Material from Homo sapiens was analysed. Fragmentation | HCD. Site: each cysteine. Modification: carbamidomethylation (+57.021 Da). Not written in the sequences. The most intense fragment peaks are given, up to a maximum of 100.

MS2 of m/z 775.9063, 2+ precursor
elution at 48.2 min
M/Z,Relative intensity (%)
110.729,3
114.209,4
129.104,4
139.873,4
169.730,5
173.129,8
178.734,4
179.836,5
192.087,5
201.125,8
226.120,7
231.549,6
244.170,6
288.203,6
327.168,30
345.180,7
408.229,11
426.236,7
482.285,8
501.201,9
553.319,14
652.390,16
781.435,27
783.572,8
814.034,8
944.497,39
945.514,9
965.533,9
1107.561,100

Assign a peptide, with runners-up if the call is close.
GSVTVYYEVAGHLR, very strong, 99%

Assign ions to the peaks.
288.203	y2
482.285	y4
553.319	y5
652.390	y6
781.435	y7
944.497	y8
1107.561	y9
345.180	b4
226.120	b3-H2O
327.168	b4-H2O
426.236	b5-H2O
173.129	internal VT-CO
201.125	internal VT

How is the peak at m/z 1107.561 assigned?
m/z 1107.561 is y9: the last 9 residues (YYEVAGHLR), charge 1+.

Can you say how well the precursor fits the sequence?
m/z (calc) = 775.9017; error = +5.9 ppm.

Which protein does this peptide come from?
Nuclear pore membrane glycoprotein 210 (NUP210, Q8TEM1), residues 1531 to 1544.

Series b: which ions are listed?
b4.